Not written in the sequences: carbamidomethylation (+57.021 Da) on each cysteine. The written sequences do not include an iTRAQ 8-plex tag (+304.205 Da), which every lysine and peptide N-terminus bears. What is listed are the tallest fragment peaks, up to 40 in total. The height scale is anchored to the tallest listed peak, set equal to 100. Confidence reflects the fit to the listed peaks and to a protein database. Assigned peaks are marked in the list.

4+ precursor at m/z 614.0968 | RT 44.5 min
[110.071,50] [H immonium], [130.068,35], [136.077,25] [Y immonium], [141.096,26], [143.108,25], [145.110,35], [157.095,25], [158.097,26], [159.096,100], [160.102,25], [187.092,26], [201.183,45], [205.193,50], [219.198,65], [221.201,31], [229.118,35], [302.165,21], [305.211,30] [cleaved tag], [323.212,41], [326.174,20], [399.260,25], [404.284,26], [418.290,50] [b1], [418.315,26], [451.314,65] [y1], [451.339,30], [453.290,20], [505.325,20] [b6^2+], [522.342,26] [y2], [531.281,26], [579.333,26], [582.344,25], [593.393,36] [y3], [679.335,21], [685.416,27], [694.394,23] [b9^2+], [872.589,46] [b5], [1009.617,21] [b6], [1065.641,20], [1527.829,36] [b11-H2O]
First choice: LIILDHYSQASEWAAK [0.90]
Modifications: only the fixed ones
Molecular formula: C99[13C]14H177N27[15N]2O31
Calculated mass: 2452.3576 Da
Explained intensity: 32%
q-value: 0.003
From protein: Glucosamine-6-phosphate isomerase (GNPDA1, A0ABI8AIC2)

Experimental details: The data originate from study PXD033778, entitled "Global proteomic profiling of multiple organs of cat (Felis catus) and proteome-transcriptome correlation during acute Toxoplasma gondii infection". Sampled organism(s): Felis catus. Peptides were generated by digestion with trypsin. Spectrometer: TripleTOF 5600.